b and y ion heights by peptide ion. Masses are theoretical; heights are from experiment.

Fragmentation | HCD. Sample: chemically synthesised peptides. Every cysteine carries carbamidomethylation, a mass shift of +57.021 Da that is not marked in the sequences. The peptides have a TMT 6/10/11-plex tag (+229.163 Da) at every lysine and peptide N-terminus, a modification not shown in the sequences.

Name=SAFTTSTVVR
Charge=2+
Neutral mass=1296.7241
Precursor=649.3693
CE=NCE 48
| m/z (Th) | relative abundance | ion |
| --- | --- | --- |
| 175.119 | 100 | y(1) |
| 274.187 | 11 | y(2) |
| 317.202 | 45 | b(1) |
| 373.256 | 7 | y(3) |
| 388.239 | 57 | b(2) |
| 474.303 | 6 | y(4) |
| 535.308 | 50 | b(3) |
| 561.336 | 8 | y(5) |
| 636.355 | 40 | b(4) |
| 662.383 | 9 | y(6) |
| 737.403 | 20 | b(5) |
| 763.431 | 9 | y(7) |
| 824.435 | 17 | b(6) |
| 925.483 | 6 | b(7) |
| 981.536 | 6 | y(9) |
| 1123.620 | 5 | b(9) |

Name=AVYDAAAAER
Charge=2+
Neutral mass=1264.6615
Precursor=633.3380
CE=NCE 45
| m/z (Th) | relative abundance | ion |
| --- | --- | --- |
| 175.119 | 100 | y(1) |
| 301.207 | 72 | b(1) |
| 304.162 | 7 | y(2) |
| 375.199 | 10 | y(3) |
| 400.276 | 37 | b(2) |
| 446.236 | 7 | y(4) |
| 517.273 | 6 | y(5) |
| 563.339 | 11 | b(3) |
| 588.310 | 71 | y(6) |
| 678.366 | 80 | b(4) |
| 703.337 | 7 | y(7) |
| 749.403 | 42 | b(5) |
| 820.440 | 23 | b(6) |
| 866.400 | 6 | y(8) |
| 891.477 | 7 | b(7) |
| 965.469 | 4 | y(9) |

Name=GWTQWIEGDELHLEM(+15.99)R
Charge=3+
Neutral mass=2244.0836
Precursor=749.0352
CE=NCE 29
| m/z (Th) | relative abundance | ion |
| --- | --- | --- |
| 175.119 | 7 | y(1) |
| 322.154 | 11 | y(2) |
| 351.174 | 19 | y(5)^2 |
| 407.716 | 10 | y(6)^2 |
| 451.197 | 13 | y(3) |
| 472.237 | 10 | y(7)^2 |
| 473.271 | 6 | b(2) |
| 529.750 | 4 | y(8)^2 |
| 558.261 | 20 | y(9)^2 |
| 564.281 | 20 | y(4) |
| 574.319 | 11 | b(3) |
| 622.782 | 17 | y(10)^2 |
| 679.324 | 9 | y(11)^2 |
| 701.340 | 28 | y(5) |
| 702.377 | 100 | b(4) |
| 772.364 | 7 | y(12)^2 |
| 814.424 | 10 | y(6) |
| 841.412 | 17 | b(12)^2 |
| 888.457 | 66 | b(5) |
| 897.954 | 8 | b(13)^2 |
| 943.467 | 6 | y(7) |
| 962.476 | 18 | b(14)^2 |
| 1001.541 | 20 | b(6) |
| 1035.993 | 4 | b(15)^2 |
| 1058.494 | 6 | y(8) |
| 1115.515 | 23 | y(9) |
| 1130.583 | 12 | b(7) |
| 1187.605 | 1 | b(8) |
| 1244.558 | 32 | y(10) |
| 1302.632 | 7 | b(9) |
| 1357.642 | 6 | y(11) |
| 1431.674 | 8 | b(10) |
| 1544.758 | 8 | b(11) |

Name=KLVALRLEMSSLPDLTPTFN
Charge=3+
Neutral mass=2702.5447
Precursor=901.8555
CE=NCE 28
| m/z (Th) | relative abundance | ion |
| --- | --- | --- |
| 133.061 | 2 | y(1) |
| 280.129 | 12 | y(2) |
| 381.177 | 2 | y(3) |
| 478.230 | 57 | y(4) |
| 579.277 | 8 | y(5) |
| 691.468 | 2 | b(8)^2 |
| 756.989 | 1 | b(9)^2 |
| 800.505 | 2 | b(10)^2 |
| 844.021 | 6 | b(11)^2 |
| 900.563 | 34 | b(12)^2 |
| 904.441 | 6 | y(8) |
| 1006.603 | 19 | b(14)^2 |
| 1063.145 | 27 | b(15)^2 |
| 1113.668 | 100 | b(16)^2 |
| 1212.719 | 8 | b(18)^2 |

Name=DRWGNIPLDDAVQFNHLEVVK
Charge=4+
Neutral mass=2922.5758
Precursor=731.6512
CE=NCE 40
| m/z (Th) | relative abundance | ion |
| --- | --- | --- |
| 251.153 | 9 | b(2)^2 |
| 345.197 | 8 | b(1) |
| 376.276 | 62 | y(1) |
| 429.725 | 17 | b(5)^2 |
| 475.344 | 34 | y(2) |
| 477.303 | 3 | y(6)^2 |
| 486.267 | 13 | b(6)^2 |
| 501.298 | 3 | b(2) |
| 534.793 | 8 | b(7)^2 |
| 574.413 | 28 | y(3) |
| 591.335 | 7 | b(8)^2 |
| 648.849 | 33 | b(9)^2 |
| 689.388 | 2 | y(16)^3 |
| 703.455 | 47 | y(4) |
| 706.362 | 100 | b(10)^2 |
| 741.881 | 70 | b(11)^2 |
| 791.415 | 27 | b(12)^2 |
| 816.539 | 26 | y(5) |
| 855.444 | 27 | b(13)^2 |
| 858.442 | 11 | b(5) |
| 928.978 | 5 | b(14)^2 |
| 953.598 | 6 | y(6) |
| 971.526 | 11 | b(6) |
| 986.000 | 7 | b(15)^2 |
| 1214.709 | 3 | y(8) |
| 1296.690 | 3 | b(9) |
| 1411.717 | 6 | b(10) |
| 1482.754 | 3 | b(11) |
| 1581.822 | 3 | b(12) |
| 1709.881 | 2 | b(13) |

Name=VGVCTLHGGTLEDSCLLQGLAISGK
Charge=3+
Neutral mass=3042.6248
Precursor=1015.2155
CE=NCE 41
| m/z (Th) | relative abundance | ion |
| --- | --- | --- |
| 329.239 | 23 | b(1) |
| 376.276 | 42 | y(1) |
| 386.260 | 17 | b(2) |
| 433.297 | 50 | y(2) |
| 485.328 | 18 | b(3) |
| 498.779 | 32 | b(7)^2 |
| 520.329 | 100 | y(3) |
| 527.289 | 24 | b(8)^2 |
| 555.800 | 27 | b(9)^2 |
| 606.324 | 28 | b(10)^2 |
| 633.413 | 38 | y(4) |
| 645.359 | 30 | b(4) |
| 662.866 | 10 | b(11)^2 |
| 704.450 | 44 | y(5) |
| 727.387 | 30 | b(12)^2 |
| 746.407 | 64 | b(5) |
| 784.901 | 41 | b(13)^2 |
| 817.534 | 9 | y(6) |
| 828.417 | 14 | b(14)^2 |
| 859.491 | 70 | b(6) |
| 874.556 | 35 | y(7) |
| 908.432 | 15 | b(15)^2 |
| 996.550 | 26 | b(7) |
| 1002.615 | 8 | y(8) |
| 1053.571 | 6 | b(8) |
| 1115.699 | 6 | y(9) |

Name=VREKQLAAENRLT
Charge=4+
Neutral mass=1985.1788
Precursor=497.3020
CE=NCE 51
| m/z (Th) | relative abundance | ion |
| --- | --- | --- |
| 120.066 | 22 | y(1) |
| 233.150 | 14 | y(2) |
| 243.174 | 24 | b(2)^2 |
| 307.695 | 15 | b(3)^2 |
| 329.239 | 55 | b(1) |
| 367.238 | 20 | b(5)^3 |
| 389.251 | 9 | y(3) |
| 404.932 | 19 | b(6)^3 |
| 428.612 | 24 | b(7)^3 |
| 486.324 | 100 | b(4)^2 |
| 495.305 | 16 | b(9)^3 |
| 503.294 | 58 | y(4) |
| 533.319 | 27 | b(10)^3 |
| 550.353 | 35 | b(5)^2 |
| 606.895 | 39 | b(6)^2 |
| 614.382 | 69 | b(3) |
| 632.336 | 20 | y(5) |
| 642.414 | 31 | b(7)^2 |
| 677.932 | 15 | b(8)^2 |
| 703.373 | 43 | y(6) |
| 742.453 | 18 | b(9)^2 |
| 774.410 | 35 | y(7) |
| 799.475 | 19 | b(10)^2 |
| 887.495 | 12 | y(8) |